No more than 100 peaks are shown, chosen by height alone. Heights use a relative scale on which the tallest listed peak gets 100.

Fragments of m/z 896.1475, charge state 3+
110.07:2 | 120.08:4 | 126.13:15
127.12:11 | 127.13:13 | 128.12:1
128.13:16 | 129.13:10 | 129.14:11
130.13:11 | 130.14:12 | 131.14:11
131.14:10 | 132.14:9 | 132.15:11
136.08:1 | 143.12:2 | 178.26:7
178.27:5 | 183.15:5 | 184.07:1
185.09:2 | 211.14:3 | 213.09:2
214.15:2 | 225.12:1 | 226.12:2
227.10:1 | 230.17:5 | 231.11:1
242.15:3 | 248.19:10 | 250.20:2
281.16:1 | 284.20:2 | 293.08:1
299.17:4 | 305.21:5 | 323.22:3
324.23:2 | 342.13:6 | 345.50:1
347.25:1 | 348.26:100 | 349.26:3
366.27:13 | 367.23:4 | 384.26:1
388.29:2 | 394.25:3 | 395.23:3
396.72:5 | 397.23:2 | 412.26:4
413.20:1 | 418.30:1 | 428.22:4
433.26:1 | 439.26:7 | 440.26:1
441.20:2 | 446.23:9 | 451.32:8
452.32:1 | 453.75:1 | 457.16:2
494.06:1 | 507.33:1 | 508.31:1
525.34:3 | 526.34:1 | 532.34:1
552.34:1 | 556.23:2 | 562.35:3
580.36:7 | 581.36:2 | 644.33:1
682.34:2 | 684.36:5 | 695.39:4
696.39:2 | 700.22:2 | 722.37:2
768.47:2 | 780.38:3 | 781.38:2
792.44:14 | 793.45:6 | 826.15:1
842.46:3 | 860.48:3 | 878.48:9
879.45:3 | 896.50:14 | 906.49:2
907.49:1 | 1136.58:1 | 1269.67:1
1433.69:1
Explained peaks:
- 451.32: y1+
- 580.36: y2+
- 695.39: y3+
- 792.44: y4+
- 396.72: y4++
- 906.49: y5+
- 453.75: y5++
- 1136.58: y7+
- 242.15: b2+
- 299.17: b3+
- 412.26: b4+
- 525.34: b5+
- 562.35: y2-H2O+
- 225.12: b2-NH3+
- 281.16: b3-H2O+
- 394.25: b4-H2O+
- 395.23: b4-NH3+
- 507.33: b5-H2O+
- 508.31: b5-NH3+
- 214.15: a2+
- 384.26: a4+
- 284.20: int(LGI)
- 324.23: int(IIP)
- 342.13: int(DPE)
- 439.26: int(PLLD)
- 441.20: int(PEDV)
- 457.16: int(DPED)
- 120.08: Imm-F
- 305.21: whole tag
- 126.13: reporter
- 127.12: reporter
- 127.13: reporter
- 128.12: reporter
- 128.13: reporter
- 129.13: reporter
- 129.14: reporter
- 130.13: reporter
- 130.14: reporter
- 131.14: reporter
- 131.14: reporter
- 132.14: reporter
- 132.15: reporter
- 397.23: y4++ 13C
- 440.26: int(PLLD) 13C
- 452.32: y1+ 13C
- 526.34: b5+ 13C
- 581.36: y2+ 13C
- 696.39: y3+ 13C
- 793.45: y4+ 13C
- 907.49: y5+ 13C
Sequences that fit:
  QLGIIPLLDPEDVFTENPDEK(+304.21) (0.99)
Modified residues: a TMTpro tag on K21
Chemical formula: C115[13C]7H193N25[15N]2O40
Theoretical neutral mass: 2685.4074 Da
Error: +4.9 ppm
Matched intensity: 51%
Bonds covered: 10 of 20
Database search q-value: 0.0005
Protein match: Spectrin beta chain, erythrocytic (Sptb, P15508)

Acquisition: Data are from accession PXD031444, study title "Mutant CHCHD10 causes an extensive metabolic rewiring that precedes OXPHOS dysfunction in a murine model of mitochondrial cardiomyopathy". The sample analysed here came from Mus musculus. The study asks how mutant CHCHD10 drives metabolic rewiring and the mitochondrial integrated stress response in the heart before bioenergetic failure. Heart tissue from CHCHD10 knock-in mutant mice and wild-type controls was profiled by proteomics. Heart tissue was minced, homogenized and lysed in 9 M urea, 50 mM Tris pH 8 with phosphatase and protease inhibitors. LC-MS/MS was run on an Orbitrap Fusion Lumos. Digestion: trypsin. Fragment spectra were generated by HCD and measured on Orbitrap Fusion Lumos.